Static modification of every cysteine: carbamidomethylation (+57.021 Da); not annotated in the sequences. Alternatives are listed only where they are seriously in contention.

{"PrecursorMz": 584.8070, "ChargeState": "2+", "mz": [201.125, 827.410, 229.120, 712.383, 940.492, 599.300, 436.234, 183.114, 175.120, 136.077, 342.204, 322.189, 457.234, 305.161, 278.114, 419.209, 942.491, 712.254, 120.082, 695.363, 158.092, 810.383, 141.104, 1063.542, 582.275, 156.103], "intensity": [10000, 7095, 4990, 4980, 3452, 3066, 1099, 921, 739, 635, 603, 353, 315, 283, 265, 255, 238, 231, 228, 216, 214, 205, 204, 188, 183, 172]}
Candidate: DLLDLYNFR (prob. 99%)
Mods: none
Calculated monoisotopic mass: 1167.5924 Da
Matched intensity: 95%
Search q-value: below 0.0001
Neutral mass: 1167.599 Da
Order not shown by the fragments: D1-L2
Labelled peaks: 120.08 = imm(F), 136.08 = imm(Y), 158.09 = y1-NH3, 175.12 = y1, 201.13 = a2, 229.12 = b2, 278.11 = YN internal, 305.16 = y2-NH3, 322.19 = y2, 342.20 = b3, 419.21 = y3-NH3, 436.23 = y3, 457.23 = b4, 582.28 = y4-NH3, 599.30 = y4, 695.36 = y5-NH3, 712.38 = y5, 810.38 = y6-NH3, 827.41 = y6, 940.49 = y7

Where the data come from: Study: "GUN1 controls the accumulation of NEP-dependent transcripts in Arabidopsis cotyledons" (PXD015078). Species sampled: Arabidopsis thaliana. Sample details: strain: Col-0; genotype: wild type; material: seedlings (cotyledons); treatment: lincomycin; time: 6 days after sowing; extract: soluble protein fraction. The protein sample was treated with trypsin for digestion. MS used: Q Exactive.